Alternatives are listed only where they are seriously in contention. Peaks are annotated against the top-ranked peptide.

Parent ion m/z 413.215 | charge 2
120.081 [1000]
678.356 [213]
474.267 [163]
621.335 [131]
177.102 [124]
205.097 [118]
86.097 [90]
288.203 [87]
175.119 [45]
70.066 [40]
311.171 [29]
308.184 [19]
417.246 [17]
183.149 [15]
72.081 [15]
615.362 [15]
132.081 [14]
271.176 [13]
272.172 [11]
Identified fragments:
y1 175.12
y2 288.20
y3 417.25
y4 474.27
y5 621.34
y5 2+ 311.17
y6 678.36
b2 205.10
y2-NH3 271.18
a2 177.10
immonium L/I 86.10
immonium F 120.08
Top candidate: FGFGELR
Posterior probability: 99%
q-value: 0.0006
Order taken from the database: none

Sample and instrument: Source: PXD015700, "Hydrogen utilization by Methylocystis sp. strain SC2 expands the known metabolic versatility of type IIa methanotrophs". organism=Methylocystis hydrogenophila. Recorded for this sample: strain: SC2; material: cells. Digestion protease: trypsin. Mass spectrometer: Q Exactive.